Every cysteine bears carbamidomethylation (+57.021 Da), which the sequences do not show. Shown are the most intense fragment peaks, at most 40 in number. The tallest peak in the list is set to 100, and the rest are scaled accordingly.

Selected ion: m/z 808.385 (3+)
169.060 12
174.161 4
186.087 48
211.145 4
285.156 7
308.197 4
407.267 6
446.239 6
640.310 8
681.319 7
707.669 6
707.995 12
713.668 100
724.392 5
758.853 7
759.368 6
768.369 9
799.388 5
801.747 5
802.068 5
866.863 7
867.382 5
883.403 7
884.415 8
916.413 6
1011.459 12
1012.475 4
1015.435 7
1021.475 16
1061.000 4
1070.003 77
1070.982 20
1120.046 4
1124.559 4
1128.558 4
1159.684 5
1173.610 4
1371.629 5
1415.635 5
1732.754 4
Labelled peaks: 169.060 b2-NH3, 186.087 b2, 211.145 internal-PL, 285.156 b3, 308.197 internal-PPL, 407.267 internal-VPPL, 446.239 y4, 640.310 y6, 713.668 y19³⁺, 768.369 y7, 866.863 y15²⁺, 883.403 y8, 916.413 y16²⁺, 1011.459 y9, 1012.475 y18-H2O²⁺, 1021.475 y18²⁺, 1061.000 y19-H2O²⁺, 1070.003 y19²⁺, 1124.559 y10, 1415.635 y12, 1732.754 y15
Top candidate: GQVPPLVTTDCMIQDQGHSSPR
Match probability: 0.99
Lower-ranked matches: n/a
Modified residues: only the fixed ones
Monoisotopic mass: 2422.1369 Da
Explained intensity: 74%
Stretches of unproven order: G1-Q2, P5-L6, T8-D10, C11-M12, G17-H18, S19-R22

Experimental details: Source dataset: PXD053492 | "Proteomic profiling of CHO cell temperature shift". This sample is of Cricetulus griseus origin. Sample details: strain: CHO-K1 (monoclonal antibody producing); material: cells; medium: SFM-II; treatment: temperature shift to 31 °C. Digestion: trypsin. How were the spectra acquired? On Orbitrap Eclipse, using HCD.